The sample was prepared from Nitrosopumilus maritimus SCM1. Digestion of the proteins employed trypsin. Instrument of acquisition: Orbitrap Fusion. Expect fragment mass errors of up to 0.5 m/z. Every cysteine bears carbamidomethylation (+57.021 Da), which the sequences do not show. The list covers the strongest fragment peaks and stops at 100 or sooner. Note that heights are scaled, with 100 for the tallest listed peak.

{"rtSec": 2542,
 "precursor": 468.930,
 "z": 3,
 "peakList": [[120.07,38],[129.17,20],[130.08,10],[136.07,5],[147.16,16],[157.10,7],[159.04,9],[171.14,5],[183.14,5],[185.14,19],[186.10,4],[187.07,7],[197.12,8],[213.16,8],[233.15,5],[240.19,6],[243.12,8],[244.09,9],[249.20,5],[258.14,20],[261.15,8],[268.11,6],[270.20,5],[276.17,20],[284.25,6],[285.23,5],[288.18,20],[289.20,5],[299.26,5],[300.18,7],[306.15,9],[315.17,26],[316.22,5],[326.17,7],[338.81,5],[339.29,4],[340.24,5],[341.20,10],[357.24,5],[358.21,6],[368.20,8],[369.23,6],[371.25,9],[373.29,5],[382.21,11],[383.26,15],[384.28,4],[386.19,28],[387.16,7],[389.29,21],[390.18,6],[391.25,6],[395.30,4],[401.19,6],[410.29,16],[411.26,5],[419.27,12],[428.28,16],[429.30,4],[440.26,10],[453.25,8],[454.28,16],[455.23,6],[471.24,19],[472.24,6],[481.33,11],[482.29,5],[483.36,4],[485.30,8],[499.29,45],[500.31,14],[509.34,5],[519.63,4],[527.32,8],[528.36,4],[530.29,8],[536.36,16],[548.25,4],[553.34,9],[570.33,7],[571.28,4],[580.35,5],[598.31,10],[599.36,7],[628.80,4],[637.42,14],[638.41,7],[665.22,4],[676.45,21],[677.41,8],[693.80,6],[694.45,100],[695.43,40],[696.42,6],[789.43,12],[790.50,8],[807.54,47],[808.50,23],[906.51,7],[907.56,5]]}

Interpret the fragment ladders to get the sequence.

The precursor at m/z 468.930 with charge 3+ has a neutral mass of 1403.768 Da.

y ladder, read from the C-terminal end, beginning with water plus a proton (19.018):
y1 147.16: +128.14 = K/Q
y2 276.17: +129.01 = E
y3 389.29: +113.12 = L/I
y4 536.36: +147.07 = F
y5 637.42: +101.06 = T
y6 694.45: +57.03 = G
y7 807.54: +113.09 = L/I
y8 906.51: +98.97 = V
From: last y ion; to: whole peptide (MH+); difference: 498.27 = unidentified residues

b series, N-terminal residue first, counted from a proton (1.007):
b(n) 315.17: +314.16 = a gap (could be K/Q + W, in either order)
b(n) 386.19: +71.02 = A
b(n) 499.29: +113.10 = L/I
b(n) 598.31: +99.02 = V

Partial sequence: <gap 314.16>ALVLGTFLE(K/Q). Any L could be I.

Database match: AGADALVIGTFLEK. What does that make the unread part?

314.16 = AGAD (calculated 314.123)
The whole peptide comes to 1403.766 Da, against 1403.768 measured.

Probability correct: 99%
Explained peaks: imm. F = 120.07; b2 or y1-H2O = 129.17; y1 = 147.16; y2 = 276.17; b4 = 315.17; b5-H2O = 368.20; y3-H2O = 371.25; b5 = 386.19; b5 iso1 = 387.16; y3 = 389.29; y3 iso1 = 390.18; b6-H2O = 481.33; b6 = 499.29; b6 iso1 = 500.31; y4 = 536.36; b7 = 598.31; y5 = 637.42; y5 iso1 = 638.41; y6-H2O = 676.45; y6 = 694.45; y6 iso1 = 695.43; y7 = 807.54; y7 iso1 = 808.50; y8 = 906.51; y8 iso1 = 907.56